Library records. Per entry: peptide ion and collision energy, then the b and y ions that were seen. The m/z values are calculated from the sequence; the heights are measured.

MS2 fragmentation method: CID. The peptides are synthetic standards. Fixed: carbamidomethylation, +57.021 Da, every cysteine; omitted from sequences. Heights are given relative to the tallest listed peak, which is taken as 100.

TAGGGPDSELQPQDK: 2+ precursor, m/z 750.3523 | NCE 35
230.114:1 "b(3)"
262.140:3 "y(2)"
287.135:1 "b(4)"
344.156:1 "b(5)"
390.198:1 "y(3)"
429.222:1 "y(7)^2"
441.209:1 "b(6)"
487.251:100 "y(4)"
530.251:1 "y(9)^2"
556.236:3 "b(7)"
578.778:3 "y(10)^2"
607.288:3 "y(11)^2"
615.310:9 "y(5)"
635.799:2 "y(12)^2"
643.268:1 "b(8)"
664.310:31 "y(13)^2"
699.828:2 "y(14)^2"
728.394:9 "y(6)"
772.311:2 "b(9)"
857.436:5 "y(7)"
885.395:6 "b(10)"
944.468:7 "y(8)"
1013.453:44 "b(11)"
1059.495:1 "y(9)"
1110.506:1 "b(12)"
1156.548:9 "y(10)"
1213.570:3 "y(11)"
1238.565:2 "b(13)"
1270.591:1 "y(12)"
1327.612:3 "y(13)"
1353.592:2 "b(14)"
1398.650:1 "y(14)"

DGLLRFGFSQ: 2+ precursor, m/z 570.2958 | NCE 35
173.056:1 "b(2)"
234.108:40 "y(2)"
286.140:42 "b(3)"
371.188:3 "y(6)^2"
380.211:1 "b(7)^2"
381.177:21 "y(3)"
399.224:15 "b(4)"
427.730:4 "y(7)^2"
438.198:13 "y(4)"
453.745:1 "b(8)^2"
484.272:17 "y(8)^2"
497.261:6 "b(9)^2"
512.782:5 "y(9)^2"
555.325:100 "b(5)"
585.267:74 "y(5)"
702.393:31 "b(6)"
741.368:80 "y(6)"
759.415:40 "b(7)"
854.452:75 "y(7)"
906.483:87 "b(8)"
967.536:1 "y(8)"
993.515:55 "b(9)"

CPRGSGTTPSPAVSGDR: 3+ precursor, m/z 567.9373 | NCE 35
175.119:1 "y(1)"
236.110:1 "b(4)^2"
258.091:1 "b(2)"
267.138:1 "y(5)^2"
290.146:1 "y(2)"
302.656:1 "y(6)^2"
308.137:1 "b(6)^2"
347.167:6 "y(3)"
351.182:49 "y(7)^2"
358.661:2 "b(7)^2"
394.698:1 "y(8)^2"
409.185:23 "b(8)^2"
414.192:1 "b(3)"
434.199:47 "y(4)"
443.225:100 "y(9)^2"
457.711:3 "b(9)^2"
471.213:1 "b(4)"
493.749:9 "y(10)^2"
501.227:45 "b(10)^2"
533.268:12 "y(5)"
544.273:1 "y(11)^2"
558.245:9 "b(5)"
585.272:6 "b(12)^2"
604.305:6 "y(6)"
615.267:1 "b(6)"
616.299:1 "y(13)^2"
634.806:17 "b(13)^2"
644.810:1 "y(14)^2"
678.322:8 "b(14)^2"
701.358:46 "y(7)"
716.314:5 "b(7)"
722.861:1 "y(15)^2"
764.346:2 "b(16)^2"
771.387:1 "y(16)^2"
788.390:8 "y(8)"
817.362:77 "b(8)"
885.442:31 "y(9)"
914.415:1 "b(9)"
986.490:1 "y(10)"
1001.447:12 "b(10)"
1169.537:1 "b(12)"

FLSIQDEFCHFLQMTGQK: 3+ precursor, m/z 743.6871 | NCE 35
217.124:1 "y(4)^2"
261.160:5 "b(2)"
275.171:1 "y(2)"
332.193:1 "y(3)"
346.673:1 "y(6)^2"
348.192:3 "b(3)"
403.215:1 "y(7)^2"
433.241:1 "y(4)"
461.276:1 "b(4)"
545.279:2 "y(9)^2"
564.281:2 "y(5)"
589.334:2 "b(5)"
625.294:2 "y(10)^2"
639.285:3 "b(10)^2"
692.340:5 "y(6)"
704.361:2 "b(6)"
712.819:4 "b(11)^2"
763.350:3 "y(12)^2"
769.361:2 "b(12)^2"
805.424:2 "y(7)"
820.863:8 "y(13)^2"
833.390:1 "b(13)^2"
833.404:1 "b(7)"
884.893:10 "y(14)^2"
898.910:2 "b(14)^2"
941.435:13 "y(15)^2"
949.434:1 "b(15)^2"
952.492:2 "y(8)"
977.945:1 "b(16)^2"
980.472:1 "b(8)"
984.951:100 "y(16)^2"
1041.493:4 "y(17)^2"
1041.974:4 "b(17)^2"
1089.551:1 "y(9)"
1140.503:1 "b(9)"
1249.582:1 "y(10)"
1277.562:1 "b(10)"
1396.650:1 "y(11)"
1424.630:1 "b(11)"
1537.714:1 "b(12)"

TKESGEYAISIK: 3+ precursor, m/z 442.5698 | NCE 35
130.602:2 "y(2)^2"
147.113:5 "y(1)"
174.118:1 "y(3)^2"
180.100:1 "b(3)^2"
223.616:1 "b(4)^2"
230.660:18 "y(4)^2"
252.127:3 "b(5)^2"
260.197:5 "y(2)"
316.648:2 "b(6)^2"
347.229:43 "y(3)"
359.193:3 "b(3)"
412.232:4 "y(7)^2"
433.698:32 "b(8)^2"
446.225:3 "b(4)"
460.313:100 "y(4)"
484.258:1 "y(9)^2"
490.240:11 "b(9)^2"
503.246:10 "b(5)"
531.350:100 "y(5)"
533.756:8 "b(10)^2"
548.780:8 "y(10)^2"
590.298:2 "b(11)^2"
612.827:7 "y(11)^2"
632.289:61 "b(6)"
694.413:61 "y(6)"
795.352:15 "b(7)"
823.456:1 "y(7)"
866.389:11 "b(8)"
880.477:1 "y(8)"
967.509:1 "y(9)"
979.473:1 "b(9)"
1066.505:1 "b(10)"
1096.552:1 "y(10)"

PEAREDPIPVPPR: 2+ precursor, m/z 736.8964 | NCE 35
227.103:1 "b(2)"
272.172:1 "y(2)"
298.140:1 "b(3)"
349.659:1 "b(6)^2"
369.224:4 "y(3)"
388.245:1 "y(7)^2"
398.185:1 "b(7)^2"
454.241:1 "b(4)"
468.293:1 "y(4)"
503.254:1 "b(9)^2"
510.280:1 "y(9)^2"
565.346:5 "y(5)"
583.283:2 "b(5)"
588.330:1 "y(10)^2"
601.314:3 "b(11)^2"
623.849:50 "y(11)^2"
678.430:1 "y(6)"
688.370:3 "y(12)^2"
698.310:94 "b(6)"
775.482:100 "y(7)"
795.363:1 "b(7)"
890.509:2 "y(8)"
908.447:2 "b(8)"
1005.500:1 "b(9)"
1019.552:2 "y(9)"
1104.568:5 "b(10)"
1201.621:1 "b(11)"
1246.690:1 "y(11)"
1298.674:1 "b(12)"
1375.733:1 "y(12)"

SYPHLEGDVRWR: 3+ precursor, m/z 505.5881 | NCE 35
175.119:1 "y(1)"
181.103:1 "y(2)^2"
243.111:1 "b(4)^2"
251.103:5 "b(2)"
259.153:1 "y(3)^2"
299.653:1 "b(5)^2"
308.688:98 "y(4)^2"
348.155:1 "b(3)"
361.198:1 "y(2)"
366.201:1 "y(5)^2"
392.685:1 "b(7)^2"
394.712:3 "y(6)^2"
450.198:1 "b(8)^2"
459.233:3 "y(7)^2"
485.214:1 "b(4)"
499.733:3 "b(9)^2"
515.775:10 "y(8)^2"
517.299:1 "y(3)"
584.305:8 "y(9)^2"
598.298:1 "b(5)"
616.368:1 "y(4)"
632.831:100 "y(10)^2"
670.823:1 "b(11)^2"
714.363:1 "y(11)^2"
727.341:1 "b(6)"
784.362:1 "b(7)"
788.416:1 "y(6)"
899.389:15 "b(8)"
917.459:1 "y(7)"
998.458:1 "b(9)"
1030.543:1 "y(8)"

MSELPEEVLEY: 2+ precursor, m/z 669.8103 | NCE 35
219.080:2 "b(2)"
311.124:12 "y(2)"
348.122:18 "b(3)"
424.208:31 "y(3)"
461.206:91 "b(4)"
523.276:38 "y(4)"
558.259:5 "b(5)"
652.319:51 "y(5)"
687.302:9 "b(6)"
781.361:4 "y(6)"
816.344:33 "b(7)"
878.414:100 "y(7)"
915.413:55 "b(8)"
991.498:3 "y(8)"
1028.497:37 "b(9)"
1120.541:1 "y(9)"
1157.539:59 "b(10)"
1207.573:1 "y(10)"

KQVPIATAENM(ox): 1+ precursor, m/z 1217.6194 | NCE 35
356.229:2 "b(3)"
409.139:3 "y(3)"
453.282:1 "b(4)"
480.176:3 "y(4)"
566.366:18 "b(5)"
581.224:7 "y(5)"
637.403:21 "b(6)"
652.261:9 "y(6)"
738.451:24 "b(7)"
765.345:2 "y(7)"
809.488:35 "b(8)"
862.398:100 "y(8)"
938.531:65 "b(9)"
961.466:26 "y(9)"
1052.573:66 "b(10)"
1089.525:14 "y(10)"

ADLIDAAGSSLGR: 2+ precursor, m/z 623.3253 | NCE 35
175.119:1 "y(1)"
187.071:1 "b(2)"
232.140:9 "y(2)"
300.155:25 "b(3)"
324.177:1 "y(7)^2"
345.224:11 "y(3)"
413.239:22 "b(4)"
417.209:1 "y(9)^2"
432.257:28 "y(4)"
519.289:24 "y(5)"
528.266:16 "b(5)"
530.293:17 "y(11)^2"
576.310:100 "y(6)"
599.304:27 "b(6)"
647.347:48 "y(7)"
670.341:59 "b(7)"
718.384:31 "y(8)"
727.362:18 "b(8)"
814.394:15 "b(9)"
833.411:97 "y(9)"
901.426:5 "b(10)"
946.495:20 "y(10)"
1014.510:6 "b(11)"
1059.579:3 "y(11)"
1071.532:5 "b(12)"
1174.606:1 "y(12)"

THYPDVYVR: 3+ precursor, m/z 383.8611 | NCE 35
120.061:1 "b(2)^2"
137.597:1 "y(2)^2"
175.119:3 "y(1)"
219.129:31 "y(3)^2"
239.114:1 "b(2)"
250.119:1 "b(4)^2"
268.663:17 "y(4)^2"
274.187:45 "y(2)"
307.632:22 "b(5)^2"
326.177:1 "y(5)^2"
357.166:82 "b(6)^2"
374.703:1 "y(6)^2"
402.177:1 "b(3)"
437.251:100 "y(3)"
438.698:44 "b(7)^2"
456.235:1 "y(7)^2"
488.232:2 "b(8)^2"
499.230:1 "b(4)"
536.319:10 "y(4)"
614.257:43 "b(5)"
651.346:1 "y(5)"
713.325:19 "b(6)"
876.389:1 "b(7)"